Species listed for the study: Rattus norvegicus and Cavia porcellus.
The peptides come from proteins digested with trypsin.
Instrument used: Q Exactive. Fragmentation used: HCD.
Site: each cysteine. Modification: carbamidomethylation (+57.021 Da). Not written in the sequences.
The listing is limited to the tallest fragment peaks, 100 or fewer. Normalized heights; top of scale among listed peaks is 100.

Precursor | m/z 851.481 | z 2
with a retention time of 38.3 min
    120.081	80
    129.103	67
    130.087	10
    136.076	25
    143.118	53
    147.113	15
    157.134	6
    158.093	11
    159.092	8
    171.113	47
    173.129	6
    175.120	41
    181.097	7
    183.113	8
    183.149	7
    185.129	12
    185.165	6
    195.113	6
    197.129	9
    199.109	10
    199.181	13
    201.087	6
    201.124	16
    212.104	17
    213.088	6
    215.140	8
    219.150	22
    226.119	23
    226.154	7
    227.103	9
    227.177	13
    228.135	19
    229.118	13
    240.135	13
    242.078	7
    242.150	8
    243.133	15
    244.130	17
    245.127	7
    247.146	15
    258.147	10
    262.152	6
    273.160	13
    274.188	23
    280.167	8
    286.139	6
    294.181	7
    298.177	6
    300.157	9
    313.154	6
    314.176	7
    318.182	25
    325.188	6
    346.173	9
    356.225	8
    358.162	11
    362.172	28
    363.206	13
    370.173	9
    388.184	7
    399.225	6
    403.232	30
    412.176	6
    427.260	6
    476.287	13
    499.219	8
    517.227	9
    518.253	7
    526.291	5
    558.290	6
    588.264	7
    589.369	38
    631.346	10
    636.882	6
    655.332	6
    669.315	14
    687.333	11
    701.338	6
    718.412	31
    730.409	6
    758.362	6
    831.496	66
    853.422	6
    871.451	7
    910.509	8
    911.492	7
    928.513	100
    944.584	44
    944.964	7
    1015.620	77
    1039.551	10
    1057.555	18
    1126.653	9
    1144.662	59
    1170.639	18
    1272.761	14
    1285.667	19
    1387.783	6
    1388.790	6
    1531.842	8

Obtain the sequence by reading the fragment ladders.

The precursor m/z of 851.481 at charge 2+ translates to a neutral mass of 1700.947 Da.

y series, C-terminal end first, starting from the mass of water plus a proton (19.018):
y1 175.120: +156.102 = R
y2 262.152: +87.032 = S
y4 476.287: +214.135 = a gap (could be L/I + T, in either order)
y5 589.369: +113.082 = L/I
y6 718.412: +129.043 = E
y7 831.496: +113.084 = L/I
y8 944.584: +113.088 = L/I
y9 1015.620: +71.036 = A
y10 1144.662: +129.042 = E
y11 1272.761: +128.099 = K
y12 1387.783: +115.022 = D
y14 1531.842: +144.059 = a gap (could be G + S, in either order)
From the last y ion up to MH+: 170.11 = a gap (could be A + V, or G + L/I, in either order)

Stepping through the b ions from the N-terminus, beginning from a proton (1.007):
b2 171.113: +170.106 = a gap (could be A + V, or G + L/I, in either order)
b3 228.135: +57.022 = G
b? 558.290: +330.155 = an unassigned stretch
b? 687.333: +129.043 = E
b? 871.451: +184.118 = a gap (could be A + L/I, in either order)

Joining the ladders at b 228.135 and y 1387.783: 87.04 = S

That gives <gap 170.106>GSDKEALLEL<gap 214.135>SR; these steps do not settle the rest. Any L could be I.

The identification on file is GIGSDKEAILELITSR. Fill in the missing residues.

170.106 Da is GI, whose residues add up to 170.106.
214.135 Da is IT, whose residues add up to 214.132.
Calculated mass 1700.931 Da; observed 1700.947 Da.

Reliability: confident
Ions assigned:
143.118 → a2
158.093 → y1-NH3
171.113 → b2
175.120 → y1
228.135 → b3
240.135 → int IGS-H2O
245.127 → y2-NH3
258.147 → int IGS
262.152 → y2
346.173 → y3-NH3
388.184 → int GSDK
427.260 → int EAIL
476.287 → y4
558.290 → b6
589.369 → y5
636.882 → y11++
687.333 → b7
718.412 → y6
831.496 → y7
871.451 → b9
944.584 → y8
1015.620 → y9
1126.653 → y10-H2O
1144.662 → y10
1272.761 → y11
1387.783 → y12
1388.790 → y12 M+1
1531.842 → y14